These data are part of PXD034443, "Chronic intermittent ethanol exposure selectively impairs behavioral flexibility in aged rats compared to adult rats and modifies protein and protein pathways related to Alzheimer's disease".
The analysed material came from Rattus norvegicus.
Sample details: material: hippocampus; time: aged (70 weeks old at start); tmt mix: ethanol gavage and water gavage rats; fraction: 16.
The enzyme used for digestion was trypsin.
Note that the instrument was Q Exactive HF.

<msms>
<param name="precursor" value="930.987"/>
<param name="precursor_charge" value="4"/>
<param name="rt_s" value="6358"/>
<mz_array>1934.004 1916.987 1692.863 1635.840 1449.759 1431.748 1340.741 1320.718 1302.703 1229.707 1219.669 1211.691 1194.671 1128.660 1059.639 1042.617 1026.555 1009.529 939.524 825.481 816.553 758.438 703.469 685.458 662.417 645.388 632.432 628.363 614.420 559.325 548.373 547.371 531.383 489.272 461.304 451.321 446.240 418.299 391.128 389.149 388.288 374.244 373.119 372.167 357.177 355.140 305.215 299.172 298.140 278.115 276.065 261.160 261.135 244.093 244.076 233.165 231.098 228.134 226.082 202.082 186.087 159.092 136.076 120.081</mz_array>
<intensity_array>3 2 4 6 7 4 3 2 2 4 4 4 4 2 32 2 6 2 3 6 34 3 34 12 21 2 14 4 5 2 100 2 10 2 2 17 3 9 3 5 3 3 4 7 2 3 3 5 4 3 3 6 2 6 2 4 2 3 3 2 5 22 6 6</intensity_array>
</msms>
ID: [TMTpro]-LLTALNEC[Carbamidomethyl]TEWGQIFILDC[Carbamidomethyl]LSNYNPK[TMTpro] 99%
Modified residues: a TMTpro tag on the N-terminus, carbamidomethylation on C8, carbamidomethylation on C19 and a TMTpro tag on K26 | Chemical formula: C155[13C]14H264N36[15N]4O49S2 | Matched intensity: 91% | Cleavages seen: 18 of 25 | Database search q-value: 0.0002 | Protein: AP-2 complex subunit beta (Ap2b1, P62944) | Residues: 207-232 | Organism: Rattus norvegicus | Residues whose order the peaks leave open: N6-E7, Q13-I14, F15-L20
Fragment ions:
y2: 548.373
b4: 703.469
b5: 816.553
b7: 1059.639
W immonium: 159.092
y3: 662.417
y1: 451.321
b3: 632.432
b4-H2O: 685.458
b2: 531.383
b1: 418.299
WGQ internal: 372.167
b10: 1449.759
NE internal: 244.093
y4: 825.481
IF internal: 261.160
b11: 1635.840
y6: 1026.555
F immonium: 120.081
Y immonium: 136.076
ALN internal: 299.172
b3-H2O: 614.420
LDC[Carbamidomethyl] internal: 389.149
GQ internal: 186.087
b12: 1692.863
b10-H2O: 1431.748
IF-CO internal: 233.165
b8: 1219.669
EC[Carbamidomethyl]T-H2O internal: 373.119
b14: 1934.004
whole tag: 305.215
y5: 939.524
NY internal: 278.115
LN internal: 228.134
DC[Carbamidomethyl] internal: 276.065
NE-H2O internal: 226.082
GQIF internal: 446.240
IFI internal: 374.244
EC[Carbamidomethyl]T internal: 391.128
LNE internal: 357.177
b9: 1320.718
FILD internal: 489.272
y3-NH3: 645.388
y6-NH3: 1009.529
b7-NH3: 1042.617
b14-NH3: 1916.987
TE internal: 231.098
SN internal: 202.082
b9-H2O: 1302.703